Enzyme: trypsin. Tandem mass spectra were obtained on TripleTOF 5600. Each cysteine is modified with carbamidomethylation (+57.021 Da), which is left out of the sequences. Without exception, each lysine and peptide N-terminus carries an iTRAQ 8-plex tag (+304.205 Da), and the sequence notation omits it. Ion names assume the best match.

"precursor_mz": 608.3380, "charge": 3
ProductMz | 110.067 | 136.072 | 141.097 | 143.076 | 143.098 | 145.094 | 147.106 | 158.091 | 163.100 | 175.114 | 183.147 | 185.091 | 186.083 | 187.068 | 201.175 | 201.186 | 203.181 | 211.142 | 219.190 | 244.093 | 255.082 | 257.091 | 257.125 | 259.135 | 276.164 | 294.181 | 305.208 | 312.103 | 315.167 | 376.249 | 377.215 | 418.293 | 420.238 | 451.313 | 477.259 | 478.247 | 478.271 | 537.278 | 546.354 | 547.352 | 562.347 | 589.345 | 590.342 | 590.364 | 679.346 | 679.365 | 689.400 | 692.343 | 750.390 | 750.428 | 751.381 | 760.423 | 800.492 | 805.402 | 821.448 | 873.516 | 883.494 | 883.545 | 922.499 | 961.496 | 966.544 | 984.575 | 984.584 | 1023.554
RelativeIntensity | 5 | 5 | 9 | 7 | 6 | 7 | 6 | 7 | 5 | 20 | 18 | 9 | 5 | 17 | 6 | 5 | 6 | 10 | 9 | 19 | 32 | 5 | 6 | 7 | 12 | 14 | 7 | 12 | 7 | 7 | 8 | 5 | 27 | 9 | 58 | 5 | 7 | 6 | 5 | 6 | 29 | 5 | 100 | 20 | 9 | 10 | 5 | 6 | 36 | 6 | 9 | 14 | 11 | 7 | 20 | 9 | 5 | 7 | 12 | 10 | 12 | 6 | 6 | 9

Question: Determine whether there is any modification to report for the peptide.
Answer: Yes, as follows: deamidation on N1.

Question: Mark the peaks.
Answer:
276.164: y2 +TR
537.278: y4 +NF
679.346: y6 +AA
750.390: y7 +A
420.238: b1 +N[+0.9840]
477.259: b2 +G
590.342: b3 +I
800.492: b5 +PL
158.091: y1-NH3
259.135: y2-NH3
984.575: b7-H2O
562.347: a3
257.125: int. AAN
315.167: int. TAAA

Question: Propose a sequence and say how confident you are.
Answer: N[+0.9840]GIPLTTAAAANFTR (confidence 99%)